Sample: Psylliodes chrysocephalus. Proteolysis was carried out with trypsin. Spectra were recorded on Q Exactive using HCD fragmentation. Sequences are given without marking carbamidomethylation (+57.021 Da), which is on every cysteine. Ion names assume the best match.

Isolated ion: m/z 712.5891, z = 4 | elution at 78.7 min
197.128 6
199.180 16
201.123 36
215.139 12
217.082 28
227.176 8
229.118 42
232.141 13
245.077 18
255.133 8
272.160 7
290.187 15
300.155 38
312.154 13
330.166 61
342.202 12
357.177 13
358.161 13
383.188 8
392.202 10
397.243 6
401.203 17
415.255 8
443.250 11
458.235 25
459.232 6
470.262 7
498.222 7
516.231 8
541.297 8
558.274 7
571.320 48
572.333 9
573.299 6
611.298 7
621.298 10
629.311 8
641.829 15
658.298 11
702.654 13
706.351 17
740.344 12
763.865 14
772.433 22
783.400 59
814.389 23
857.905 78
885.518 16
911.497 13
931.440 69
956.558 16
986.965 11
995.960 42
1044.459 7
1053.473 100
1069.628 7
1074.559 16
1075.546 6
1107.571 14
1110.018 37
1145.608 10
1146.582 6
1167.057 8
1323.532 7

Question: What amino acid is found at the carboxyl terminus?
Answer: Arginine, R.

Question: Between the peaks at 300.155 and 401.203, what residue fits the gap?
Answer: The step is 101.048; threonine (T) has residue mass 101.048 and matches it.

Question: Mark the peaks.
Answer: 232.141: y2+ +GR | 458.235: y4+ +PE | 571.320: y5+ +L | 783.400: y7+ +PD | 392.202: y7++ | 911.497: y8+ +K | 1074.559: y9+ +Y | 573.299: y10++ +A | 641.829: y11++ +H | 706.351: y12++ +E | 763.865: y13++ +D | 814.389: y14++ +T | 857.905: y15++ +S | 931.440: y16++ +F | 621.298: y16+++ | 995.960: y17++ +E | 1053.473: y18++ +D | 702.654: y18+++ | 1110.018: y19++ +L | 740.344: y19+++ | 300.155: b3+ +DAL | 401.203: b4+ +T | 516.231: b5+ +D | 629.311: b6+ +L | 986.965: y17-H2O++ | 1044.459: y18-H2O++ | 383.188: b4-H2O+ | 498.222: b5-H2O+ | 611.298: b6-H2O+ | 272.160: a3+ | 197.128: LT-H2O internal | 199.180: LL-CO internal | 215.139: LT internal | 217.082: TD internal | 227.176: LL internal | 245.077: DE internal | 312.154: LTD-H2O internal | 330.166: LTD internal | 342.202: DLL internal | 358.161: LDE internal | 443.250: LTDL internal

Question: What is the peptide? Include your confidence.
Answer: DALTDLLDEFSTDEHAYKPDLPEGR [confident]
Likely co-fragmented peptide: DIQLALGLDLQAR, charge 2, m/z 713.41; its peaks: 229.118: b2+ | 357.177: b3+ | 470.262: b4+ | 541.297: b5+ | 772.433: y7+ | 885.518: y8+ | 956.558: y9+